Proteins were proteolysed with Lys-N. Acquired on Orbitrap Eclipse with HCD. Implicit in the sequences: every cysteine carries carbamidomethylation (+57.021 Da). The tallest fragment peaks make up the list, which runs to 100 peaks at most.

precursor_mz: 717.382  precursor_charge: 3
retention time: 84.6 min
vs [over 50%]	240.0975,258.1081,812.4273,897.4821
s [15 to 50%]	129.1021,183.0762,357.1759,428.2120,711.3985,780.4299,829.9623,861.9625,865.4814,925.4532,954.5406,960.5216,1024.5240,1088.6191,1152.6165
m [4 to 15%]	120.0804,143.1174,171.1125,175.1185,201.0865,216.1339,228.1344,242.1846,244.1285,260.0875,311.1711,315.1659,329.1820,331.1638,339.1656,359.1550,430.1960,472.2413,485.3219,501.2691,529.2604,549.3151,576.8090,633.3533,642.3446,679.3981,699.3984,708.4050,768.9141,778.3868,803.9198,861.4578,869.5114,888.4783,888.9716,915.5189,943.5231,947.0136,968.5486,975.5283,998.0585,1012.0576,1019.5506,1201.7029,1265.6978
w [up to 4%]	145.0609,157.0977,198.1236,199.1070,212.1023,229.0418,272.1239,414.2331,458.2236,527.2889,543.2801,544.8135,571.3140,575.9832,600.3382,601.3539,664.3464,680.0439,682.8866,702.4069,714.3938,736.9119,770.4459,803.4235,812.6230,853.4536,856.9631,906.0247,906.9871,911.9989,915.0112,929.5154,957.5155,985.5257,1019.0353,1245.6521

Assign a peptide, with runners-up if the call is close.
{"[+42.0106]-ASGVAVSDGVIKVFNDM[+15.9949]KVR": "99%"}

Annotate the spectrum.
175.1185 y1
549.3151 y4
664.3464 y5
778.3868 y6
925.4532 y7
1024.5240 y8
1152.6165 y9
576.8090 y9++
1265.6978 y10
633.3533 y10++
682.8866 y11++
711.3985 y12++
768.9141 y13++
812.4273 y14++
861.9625 y15++
897.4821 y16++
947.0136 y17++
975.5283 y18++
1019.0353 y19++
201.0865 b2
258.1081 b3
357.1759 b4
428.2120 b5
485.3219 y4-CH4SO
861.4578 y7-CH4SO
960.5216 y8-CH4SO
1088.6191 y9-CH4SO
544.8135 y9-CH4SO++
1201.7029 y10-CH4SO
601.3539 y10-CH4SO++
679.3981 y12-CH4SO++
736.9119 y13-CH4SO++
780.4299 y14-CH4SO++
803.4235 y14-H2O++
803.9198 y14-NH3++
829.9623 y15-CH4SO++
853.4536 y15-NH3++
865.4814 y16-CH4SO++
888.4783 y16-H2O++
888.9716 y16-NH3++
915.0112 y17-CH4SO++
943.5231 y18-CH4SO++
183.0762 b2-H2O
240.0975 b3-H2O
339.1656 b4-H2O
329.1820 a4
129.1021 GV-CO internal
143.1174 VA-CO internal
145.0609 SG internal
157.0977 GV internal
171.1125 VA internal
228.1344 GVA internal
242.1846 IK internal
244.1285 SGV internal
260.0875 SDG internal
272.1239 DGV internal
315.1659 SGVA internal
359.1550 VSDG internal
120.0804 immonium F
915.5189 y17-CH4SO++ isotope

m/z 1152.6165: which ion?
The m/z 1152.6165 peak is y9, meaning the last 9 residues (KVFNDMKVR), charge 1+.

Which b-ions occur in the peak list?
b2, b3, b4 and b5.

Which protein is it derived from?
Cofilin-1 (CFL1, P23528), residues 2 to 21.